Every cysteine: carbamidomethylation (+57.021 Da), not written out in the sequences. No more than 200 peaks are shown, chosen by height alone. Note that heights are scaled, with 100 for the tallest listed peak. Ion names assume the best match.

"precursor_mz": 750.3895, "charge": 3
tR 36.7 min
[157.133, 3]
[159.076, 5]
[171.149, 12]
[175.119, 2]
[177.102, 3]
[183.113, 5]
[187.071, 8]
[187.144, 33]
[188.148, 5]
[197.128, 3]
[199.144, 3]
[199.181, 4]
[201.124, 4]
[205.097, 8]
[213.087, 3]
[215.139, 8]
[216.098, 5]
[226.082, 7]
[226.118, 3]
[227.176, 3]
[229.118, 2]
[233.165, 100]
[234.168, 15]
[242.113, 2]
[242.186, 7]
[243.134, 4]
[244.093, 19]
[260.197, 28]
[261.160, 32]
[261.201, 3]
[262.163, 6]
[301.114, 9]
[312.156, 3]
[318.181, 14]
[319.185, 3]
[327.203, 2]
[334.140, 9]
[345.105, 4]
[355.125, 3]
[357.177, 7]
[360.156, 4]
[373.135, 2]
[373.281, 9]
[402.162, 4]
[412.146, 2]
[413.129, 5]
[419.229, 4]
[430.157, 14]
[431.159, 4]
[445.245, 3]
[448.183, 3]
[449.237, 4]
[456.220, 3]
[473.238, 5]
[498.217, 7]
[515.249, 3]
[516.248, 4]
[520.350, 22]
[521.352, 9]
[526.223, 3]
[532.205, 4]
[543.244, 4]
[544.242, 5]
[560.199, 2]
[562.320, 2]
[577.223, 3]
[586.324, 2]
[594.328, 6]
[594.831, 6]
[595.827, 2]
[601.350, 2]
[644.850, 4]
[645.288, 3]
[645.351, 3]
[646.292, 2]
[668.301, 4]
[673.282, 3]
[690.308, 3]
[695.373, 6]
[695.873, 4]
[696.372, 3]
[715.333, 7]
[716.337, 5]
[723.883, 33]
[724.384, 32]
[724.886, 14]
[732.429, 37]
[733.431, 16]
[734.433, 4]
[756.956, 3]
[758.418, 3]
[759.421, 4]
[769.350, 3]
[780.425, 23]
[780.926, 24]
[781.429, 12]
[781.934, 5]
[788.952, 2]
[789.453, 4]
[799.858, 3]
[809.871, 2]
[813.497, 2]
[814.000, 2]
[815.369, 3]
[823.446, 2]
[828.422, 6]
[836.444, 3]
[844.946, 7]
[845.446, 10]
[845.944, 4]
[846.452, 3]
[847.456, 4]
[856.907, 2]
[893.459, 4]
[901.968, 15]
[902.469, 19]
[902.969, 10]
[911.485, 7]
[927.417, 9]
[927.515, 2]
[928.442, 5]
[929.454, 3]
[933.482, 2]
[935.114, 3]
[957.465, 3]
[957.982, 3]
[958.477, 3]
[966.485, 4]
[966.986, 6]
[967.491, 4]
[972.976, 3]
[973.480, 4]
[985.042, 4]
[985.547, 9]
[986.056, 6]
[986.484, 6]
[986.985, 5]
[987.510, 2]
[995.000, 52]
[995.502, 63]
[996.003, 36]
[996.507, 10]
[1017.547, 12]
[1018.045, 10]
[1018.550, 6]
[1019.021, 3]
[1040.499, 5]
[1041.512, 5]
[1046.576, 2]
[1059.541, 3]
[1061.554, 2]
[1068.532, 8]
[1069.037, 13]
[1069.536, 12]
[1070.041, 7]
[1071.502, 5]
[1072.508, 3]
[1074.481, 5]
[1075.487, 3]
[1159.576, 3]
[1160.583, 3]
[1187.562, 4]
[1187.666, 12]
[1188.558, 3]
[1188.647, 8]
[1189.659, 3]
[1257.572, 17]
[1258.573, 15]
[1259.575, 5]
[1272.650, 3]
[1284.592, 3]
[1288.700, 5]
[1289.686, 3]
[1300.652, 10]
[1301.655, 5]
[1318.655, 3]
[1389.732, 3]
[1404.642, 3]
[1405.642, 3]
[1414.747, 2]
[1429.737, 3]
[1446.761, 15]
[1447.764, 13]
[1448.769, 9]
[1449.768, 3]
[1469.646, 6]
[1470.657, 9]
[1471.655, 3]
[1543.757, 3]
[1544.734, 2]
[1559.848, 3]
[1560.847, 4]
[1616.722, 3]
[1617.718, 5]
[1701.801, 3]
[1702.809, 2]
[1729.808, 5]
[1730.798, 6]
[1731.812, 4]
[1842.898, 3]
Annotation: y2 +LK at 260.20, y3 +L at 373.28, y3++ at 187.14, y4 +F at 520.35, y6 +PD at 732.43, y7 +D at 847.46, y10++ +PSR at 594.33, y11 +T at 1288.70, y11++ at 644.85, y12 +T at 1389.73, y12++ at 695.37, y13 +G at 1446.76, y13++ at 723.88, y14 +I at 1559.85, y14++ at 780.43, y15++ +E at 844.95, y16++ +N at 901.97, y17++ +E at 966.49, y18++ +G at 995.00, y19++ +F at 1068.53, b2 +LF at 261.16, b3 +G at 318.18, b6 +ENE at 690.31, b16 at 1729.81, y2-H2O at 242.19, y8-H2O at 985.55, y13-NH3 at 1429.74, y16-NH3++ at 893.46, y17-NH3++ at 957.98, b5-NH3 at 544.24, b6-NH3 at 673.28, b18-H2O++ at 986.48, a2 at 233.17, a16 at 1701.80, int. GT at 159.08, int. FG-CO at 177.10, int. GE at 187.07, int. LL-CO at 199.18, int. FG at 205.10, int. DP at 213.09, int. EI-CO at 215.14, int. EN-CO at 216.10, int. EN-H2O at 226.08, int. LL at 227.18, int. EI at 243.13, int. EN at 244.09, int. GEN at 301.11, int. FGE at 334.14, int. ENE-H2O at 355.13, int. NEI at 357.18, int. PDF at 360.16, int. ENE at 373.14, int. GENE at 430.16, int. FGEN at 448.18, int. PSRD at 456.22, int. PDFL at 473.24, int. PDFLL at 586.32, int. PSRDPD at 668.30, a2 isotope at 234.17, y2 isotope at 261.20, b2 isotope at 262.16, b3 isotope at 319.19, int. GENE isotope at 431.16, y4 isotope at 521.35, y10++ isotope at 594.83, y11++ isotope at 645.35, y12++ isotope at 695.87, y12++ 2nd isotope at 696.37, y13++ isotope at 724.38, y13++ 2nd isotope at 724.89, y6 isotope at 733.43, y6 2nd isotope at 734.43, y14++ isotope at 780.93, y14++ 2nd isotope at 781.43, y14++ 3rd isotope at 781.93, y15++ isotope at 845.45, y15++ 2nd isotope at 845.94, y15++ 3rd isotope at 846.45, y16++ isotope at 902.47, y16++ 2nd isotope at 902.97, y17-NH3++ isotope at 958.48, y17++ isotope at 966.99, y17++ 2nd isotope at 967.49, b18-H2O++ isotope at 986.99, y18++ isotope at 995.50, y18++ 2nd isotope at 996.00, y18++ 3rd isotope at 996.51, y19++ isotope at 1069.04, y19++ 2nd isotope at 1069.54, y19++ 3rd isotope at 1070.04, y13 isotope at 1447.76, y13 2nd isotope at 1448.77, y13 3rd isotope at 1449.77, y14 isotope at 1560.85, a16 isotope at 1702.81, b16 isotope at 1730.80, b16 2nd isotope at 1731.81
Putative peptide: LFGENEIGTTPSRDPDFLLK [near certain, 99%]
Mods: none
Formula: C101H157N25O33
Precursor error: +4.0 ppm
Intensity explained: 71%
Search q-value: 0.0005
Protein: Small ribosomal subunit protein eS1 (rps3ae, O27630)
Organism: Methanothermobacter thermautotrophicus

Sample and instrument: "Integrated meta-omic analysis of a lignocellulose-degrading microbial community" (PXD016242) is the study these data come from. Recorded for this sample: organism: SEM1b microbial consortium (Ruminiclostridium thermocellum, Coprothermobacter proteolyticus, Methanothermobacter thermautotrophicus and others); material: cells from culture; medium: spruce cellulose medium; time: 13 h. The sample was digested using trypsin. MS2 spectra: HCD, acquired on Q Exactive.